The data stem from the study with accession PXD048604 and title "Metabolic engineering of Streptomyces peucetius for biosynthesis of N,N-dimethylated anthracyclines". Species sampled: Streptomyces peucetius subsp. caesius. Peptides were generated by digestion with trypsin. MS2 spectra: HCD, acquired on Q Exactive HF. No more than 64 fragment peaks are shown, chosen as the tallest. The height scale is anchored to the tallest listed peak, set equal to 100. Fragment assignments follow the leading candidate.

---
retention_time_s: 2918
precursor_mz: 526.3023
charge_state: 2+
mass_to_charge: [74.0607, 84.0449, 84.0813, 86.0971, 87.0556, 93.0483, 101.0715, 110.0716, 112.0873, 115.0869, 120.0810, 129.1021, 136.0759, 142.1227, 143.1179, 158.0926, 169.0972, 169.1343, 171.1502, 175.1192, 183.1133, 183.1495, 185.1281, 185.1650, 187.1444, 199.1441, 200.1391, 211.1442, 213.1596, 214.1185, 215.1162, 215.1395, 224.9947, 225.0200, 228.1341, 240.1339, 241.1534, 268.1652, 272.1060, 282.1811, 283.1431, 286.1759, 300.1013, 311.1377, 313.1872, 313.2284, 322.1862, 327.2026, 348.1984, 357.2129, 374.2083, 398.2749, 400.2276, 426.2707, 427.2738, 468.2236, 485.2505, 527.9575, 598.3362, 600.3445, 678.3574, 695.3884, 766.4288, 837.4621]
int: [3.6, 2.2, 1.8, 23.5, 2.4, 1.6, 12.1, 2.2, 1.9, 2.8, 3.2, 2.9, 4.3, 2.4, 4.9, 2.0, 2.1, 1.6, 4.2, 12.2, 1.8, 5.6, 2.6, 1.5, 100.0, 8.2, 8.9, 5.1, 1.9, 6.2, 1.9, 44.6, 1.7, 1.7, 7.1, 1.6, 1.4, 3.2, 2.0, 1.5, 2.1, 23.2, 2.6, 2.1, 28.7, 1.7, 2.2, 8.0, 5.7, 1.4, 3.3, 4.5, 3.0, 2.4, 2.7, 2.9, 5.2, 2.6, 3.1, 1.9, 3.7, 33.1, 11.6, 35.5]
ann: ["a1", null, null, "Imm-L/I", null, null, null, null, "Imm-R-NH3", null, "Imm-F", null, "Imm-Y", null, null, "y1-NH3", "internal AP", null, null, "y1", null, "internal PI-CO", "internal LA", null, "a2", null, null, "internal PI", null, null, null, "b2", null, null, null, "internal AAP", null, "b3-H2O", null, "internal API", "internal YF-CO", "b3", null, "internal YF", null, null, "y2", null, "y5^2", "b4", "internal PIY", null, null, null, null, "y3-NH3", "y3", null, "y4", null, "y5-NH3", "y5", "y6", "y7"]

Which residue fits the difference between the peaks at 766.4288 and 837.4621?
With a residue mass of 71.0371, alanine (A) matches the gap of 71.0333.

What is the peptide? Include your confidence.
TLAAPIYFR (confidence 99%)